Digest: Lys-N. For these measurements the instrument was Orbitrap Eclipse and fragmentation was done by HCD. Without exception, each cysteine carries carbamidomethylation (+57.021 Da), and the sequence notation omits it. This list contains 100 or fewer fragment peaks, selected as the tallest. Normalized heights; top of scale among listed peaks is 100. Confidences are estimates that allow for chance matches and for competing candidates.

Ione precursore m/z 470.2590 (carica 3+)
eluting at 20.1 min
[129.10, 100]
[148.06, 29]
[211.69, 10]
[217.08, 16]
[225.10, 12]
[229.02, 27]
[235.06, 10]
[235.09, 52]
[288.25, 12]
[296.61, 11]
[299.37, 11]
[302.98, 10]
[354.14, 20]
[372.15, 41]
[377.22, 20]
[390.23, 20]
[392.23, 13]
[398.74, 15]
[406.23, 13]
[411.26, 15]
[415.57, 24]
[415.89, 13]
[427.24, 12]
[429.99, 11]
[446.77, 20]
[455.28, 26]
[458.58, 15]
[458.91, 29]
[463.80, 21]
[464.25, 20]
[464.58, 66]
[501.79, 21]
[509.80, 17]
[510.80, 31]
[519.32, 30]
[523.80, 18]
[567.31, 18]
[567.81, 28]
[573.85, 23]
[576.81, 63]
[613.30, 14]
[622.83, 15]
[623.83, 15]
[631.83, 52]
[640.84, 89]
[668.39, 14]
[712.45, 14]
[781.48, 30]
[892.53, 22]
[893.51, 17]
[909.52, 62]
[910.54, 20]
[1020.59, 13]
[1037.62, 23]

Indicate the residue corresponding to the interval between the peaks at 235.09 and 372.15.
Delta = 137.06; match: histidine (H) (residue mass 137.06).

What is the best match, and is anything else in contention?
KQLRAAQLQHSE
Probability correct: 0.99

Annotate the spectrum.
148.06 y1; 217.08 y2-H2O; 225.10 int HS; 235.09 y2; 354.14 y3-H2O; 372.15 y3; 390.23 b7-NH3++; 398.74 b7++; 446.77 b8-NH3++; 455.28 b8++; 464.25 parent-H2O+++; 464.58 parent-NH3+++; 510.80 b9-NH3++; 519.32 b9++; 567.81 y10-H2O++; 576.81 y10++; 613.30 y5; 631.83 y11-H2O++; 640.84 y11++; 892.53 b8-NH3; 1020.59 b9-NH3; 1037.62 b9